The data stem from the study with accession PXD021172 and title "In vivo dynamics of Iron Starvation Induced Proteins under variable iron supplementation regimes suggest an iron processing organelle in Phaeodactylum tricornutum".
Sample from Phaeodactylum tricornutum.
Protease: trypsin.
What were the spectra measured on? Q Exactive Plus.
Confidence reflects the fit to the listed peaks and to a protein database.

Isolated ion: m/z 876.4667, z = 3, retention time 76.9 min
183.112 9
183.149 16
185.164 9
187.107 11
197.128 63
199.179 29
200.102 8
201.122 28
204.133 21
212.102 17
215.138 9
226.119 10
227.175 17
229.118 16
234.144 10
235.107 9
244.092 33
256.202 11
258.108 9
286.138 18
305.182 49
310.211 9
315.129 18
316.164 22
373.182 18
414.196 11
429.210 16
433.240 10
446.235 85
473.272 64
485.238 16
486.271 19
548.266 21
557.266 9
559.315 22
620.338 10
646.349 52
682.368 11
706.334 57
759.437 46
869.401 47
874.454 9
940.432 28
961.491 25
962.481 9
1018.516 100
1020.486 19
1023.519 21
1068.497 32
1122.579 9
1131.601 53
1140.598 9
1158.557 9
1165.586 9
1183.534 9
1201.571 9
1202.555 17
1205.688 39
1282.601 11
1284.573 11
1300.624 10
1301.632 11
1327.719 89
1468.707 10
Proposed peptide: AVQDAVEAAFSPVHPLLYVFPATGK - 90%
Elemental formula: C124H187N29O34
Calculated mass: 2626.3795 Da
Precursor error: -0.5 ppm
Share of listed intensity explained: 15%
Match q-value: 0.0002
Protein match: Haloacid dehalogenase-like hydrolase (PTTT1_LOCUS29186, A0A8J9X626)
Species: Phaeodactylum tricornutum
Residues the ladder does not order: A1-D4, V6-H14, P15-V19, P21-A22, G24-K25
Fragment assignments: 204.133 y2+ | 305.182 y3+ | 473.272 y5+ | 620.338 y6+ | 1205.688 y11+ | 414.196 b4+ | 485.238 b5+ | 187.107 y2-NH3+
Another precursor seems to contribute: FSVFGLIGDGTSYSEGAAYGTDQASK (3+), giving 234.144 y2+ | 235.107 b2+ | 433.240 y4+ | 548.266 y5+ | 706.334 y7+ | 869.401 y8+ | 940.432 y9+ | 1068.497 y11+ | 1284.573 y13+